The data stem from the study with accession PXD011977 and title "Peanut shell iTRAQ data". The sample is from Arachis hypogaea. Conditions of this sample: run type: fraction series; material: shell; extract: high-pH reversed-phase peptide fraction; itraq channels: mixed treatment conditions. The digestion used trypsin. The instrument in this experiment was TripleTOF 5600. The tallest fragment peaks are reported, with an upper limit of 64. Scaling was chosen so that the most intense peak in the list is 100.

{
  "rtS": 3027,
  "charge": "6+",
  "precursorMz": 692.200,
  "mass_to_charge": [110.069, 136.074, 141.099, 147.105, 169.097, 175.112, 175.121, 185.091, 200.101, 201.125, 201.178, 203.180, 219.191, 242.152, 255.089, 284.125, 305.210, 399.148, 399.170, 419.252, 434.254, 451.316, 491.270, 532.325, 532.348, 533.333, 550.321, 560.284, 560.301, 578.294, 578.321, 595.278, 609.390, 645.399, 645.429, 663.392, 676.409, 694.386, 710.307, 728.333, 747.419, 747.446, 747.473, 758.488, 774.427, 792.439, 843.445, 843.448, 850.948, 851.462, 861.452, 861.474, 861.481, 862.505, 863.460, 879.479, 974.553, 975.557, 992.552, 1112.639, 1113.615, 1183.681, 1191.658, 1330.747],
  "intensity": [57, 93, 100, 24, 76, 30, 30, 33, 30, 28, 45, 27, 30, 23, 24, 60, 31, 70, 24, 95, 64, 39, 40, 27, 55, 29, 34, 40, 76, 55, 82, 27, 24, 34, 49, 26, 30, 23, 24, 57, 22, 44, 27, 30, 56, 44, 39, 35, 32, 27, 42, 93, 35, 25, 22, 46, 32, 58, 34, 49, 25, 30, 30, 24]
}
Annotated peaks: 175.12 (y1) | 676.41 (y6) | 747.45 (y7) | 975.56 (y9) | 850.95 (y16++) | 434.25 (b1) | 491.27 (b2) | 792.44 (b5) | 879.48 (b6) | 992.55 (b7) | 1191.66 (b9) | 560.30 (b3-H2O) | 774.43 (b5-H2O) | 861.45 (b6-H2O) | 974.55 (b7-H2O) | 550.32 (a3) | 284.13 (int PAD) | 110.07 (H immonium) | 136.07 (Y immonium)
Top candidate: [+304.2054]-EGSITSIQAVYVPADDLTDPAPATTFAHLDATTVLSR
Chance of being right: 0.90
Not ruled out: none close
Chemical formula: C176[13C]7H291N46[15N]O62
Explained intensity: 34%
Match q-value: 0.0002
Observed mass: 4147.156 Da
Order taken from the database: S3-T5, Q8-A9, V10-A21, P22-H28, L29-D30, T32-S36